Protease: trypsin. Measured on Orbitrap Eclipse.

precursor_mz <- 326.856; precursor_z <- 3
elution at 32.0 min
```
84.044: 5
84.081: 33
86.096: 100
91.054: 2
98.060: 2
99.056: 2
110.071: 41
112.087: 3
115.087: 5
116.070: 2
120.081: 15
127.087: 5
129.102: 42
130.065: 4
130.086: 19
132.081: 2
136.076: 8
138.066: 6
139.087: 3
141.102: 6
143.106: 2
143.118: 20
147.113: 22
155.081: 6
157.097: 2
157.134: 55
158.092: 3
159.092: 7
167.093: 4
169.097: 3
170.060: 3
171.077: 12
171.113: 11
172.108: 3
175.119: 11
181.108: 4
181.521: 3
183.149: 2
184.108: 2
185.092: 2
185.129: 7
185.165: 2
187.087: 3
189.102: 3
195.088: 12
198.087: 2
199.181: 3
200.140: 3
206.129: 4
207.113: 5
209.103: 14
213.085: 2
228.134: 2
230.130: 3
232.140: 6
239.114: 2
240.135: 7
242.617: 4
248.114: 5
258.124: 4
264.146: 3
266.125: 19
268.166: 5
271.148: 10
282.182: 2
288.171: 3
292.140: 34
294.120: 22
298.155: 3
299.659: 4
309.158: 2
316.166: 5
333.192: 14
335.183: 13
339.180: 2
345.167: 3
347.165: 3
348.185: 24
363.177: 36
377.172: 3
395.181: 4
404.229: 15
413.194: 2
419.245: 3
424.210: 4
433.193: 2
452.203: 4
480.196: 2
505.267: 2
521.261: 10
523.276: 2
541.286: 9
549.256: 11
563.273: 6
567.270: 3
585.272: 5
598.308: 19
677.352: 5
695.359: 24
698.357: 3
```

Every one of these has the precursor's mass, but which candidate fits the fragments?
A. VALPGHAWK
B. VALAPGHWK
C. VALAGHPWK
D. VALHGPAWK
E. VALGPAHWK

A, i.e. VALPGHAWK. b and y ions with a match: 11 for A, 5 for B, 5 for C, 7 for D and 7 for E.

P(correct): 0.99
Matched peaks:
ion	m/z
imm K-NH3	84.08
imm L/I	86.10
imm H	110.07
y1-H2O+	129.10
y1-NH3+	130.09
a2+	143.12
y1+	147.11
imm W	159.09
b2+	171.11
internal GHA	266.13
internal LPG	268.17
y4++	271.15
internal ALP	282.18
b6++	288.17
internal PGH	292.14
y5++	299.66
y2-NH3+	316.17
y2+	333.19
y6++	348.19
internal PGHA	363.18
internal HAW	395.18
y3+	404.23
internal GHAW	452.20
y4-H2O+	523.28
y4+	541.29
internal PGHAW	549.26
y5+	598.31
y6+	695.36